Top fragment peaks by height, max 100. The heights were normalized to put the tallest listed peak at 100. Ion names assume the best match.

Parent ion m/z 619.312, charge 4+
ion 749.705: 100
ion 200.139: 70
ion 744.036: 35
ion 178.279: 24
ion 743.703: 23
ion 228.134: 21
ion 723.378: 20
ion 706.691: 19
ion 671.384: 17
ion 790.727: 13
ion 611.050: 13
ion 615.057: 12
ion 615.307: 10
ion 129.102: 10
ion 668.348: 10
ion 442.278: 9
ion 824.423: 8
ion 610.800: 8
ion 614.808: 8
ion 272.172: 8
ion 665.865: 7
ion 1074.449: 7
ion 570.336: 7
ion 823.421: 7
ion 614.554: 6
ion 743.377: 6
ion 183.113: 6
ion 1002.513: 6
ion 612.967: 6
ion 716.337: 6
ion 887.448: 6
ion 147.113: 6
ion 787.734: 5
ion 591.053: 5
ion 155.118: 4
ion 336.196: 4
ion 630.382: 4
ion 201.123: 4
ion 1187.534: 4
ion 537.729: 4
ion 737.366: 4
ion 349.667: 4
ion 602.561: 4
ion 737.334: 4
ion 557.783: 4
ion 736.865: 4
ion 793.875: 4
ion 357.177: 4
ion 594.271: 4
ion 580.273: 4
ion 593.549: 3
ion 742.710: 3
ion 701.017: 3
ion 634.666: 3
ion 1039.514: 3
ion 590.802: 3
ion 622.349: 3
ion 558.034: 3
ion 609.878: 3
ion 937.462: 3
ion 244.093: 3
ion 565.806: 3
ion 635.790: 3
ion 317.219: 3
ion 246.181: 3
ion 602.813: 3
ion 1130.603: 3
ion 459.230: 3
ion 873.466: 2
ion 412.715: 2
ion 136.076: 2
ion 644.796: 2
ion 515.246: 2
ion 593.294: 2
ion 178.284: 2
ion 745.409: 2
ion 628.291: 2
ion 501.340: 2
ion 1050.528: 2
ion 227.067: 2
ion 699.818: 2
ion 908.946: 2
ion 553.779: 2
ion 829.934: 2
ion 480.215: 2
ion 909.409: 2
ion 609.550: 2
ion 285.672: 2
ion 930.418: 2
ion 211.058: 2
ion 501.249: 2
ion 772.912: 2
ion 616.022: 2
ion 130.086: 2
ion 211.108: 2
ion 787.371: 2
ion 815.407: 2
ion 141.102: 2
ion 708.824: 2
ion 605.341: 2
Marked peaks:
147.11: y1 +K
246.18: y2 +V
317.22: y3 +A
501.34: y5 +AI
630.38: y6 +E
745.41: y7 +D
873.47: y8 +Q
1002.51: y9 +E
1130.60: y10 +K
565.81: y10²⁺
622.35: y11²⁺ +L
665.87: y12²⁺ +S
723.38: y13²⁺ +D
772.91: y14²⁺ +V
829.93: y15²⁺ +N
887.45: y16²⁺ +D
634.67: y17³⁺ +K
668.35: y18³⁺ +T
706.69: y19³⁺ +D
749.71: y20³⁺ +E
590.80: y21⁴⁺ +I
228.13: b2 +NI
357.18: b3 +E
930.42: b8
515.25: b9²⁺ +V
736.87: b13²⁺
129.10: y1-H2O
130.09: y1-NH3
1050.53: y19-H2O²⁺
211.11: b2-NH3
200.14: a2
614.81: precursor-H2O⁴⁺
615.06: precursor-NH3⁴⁺
183.11: internal-SL-H2O
201.12: internal-SL
244.09: internal-QD
591.05: y21⁴⁺ M+1
615.31: precursor-NH3⁴⁺ M+1
737.37: b13²⁺ M+1
Proposed peptides:
1) NIEDTKDNVDSLKEQDEAIAVK, very strong, 99%
Molecular formula: C103H172N28O42; Share of listed intensity explained: 54%; Bond coverage: 20 of 21; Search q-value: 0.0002; Protein match: Protein YwqI (ywqI, P96721); Position in protein: 65-86; Neutral mass: 2473.219 Da; Residues whose order the peaks leave open: A18-I19

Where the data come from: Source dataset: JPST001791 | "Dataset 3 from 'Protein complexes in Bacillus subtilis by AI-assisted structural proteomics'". Source species: Bacillus subtilis subsp. subtilis str. 168. Cells crosslinked in suspension with DSSO, lysed; soluble proteome fractionated by protein SEC into pools; tryptic digestion; crosslinked peptides enriched by SCX and separated by peptide SEC; Orbitrap Fusion Lumos or Q Exactive HF LC-MS/MS. Recorded for this sample: strain: 168; material: cells, soluble proteome; treatment: in-cell crosslinking with DSSO; extract: crosslinked peptides enriched by cation exchange and size exclusion chromatography. The protein sample was treated with trypsin for digestion. Instrument: Orbitrap Fusion Lumos.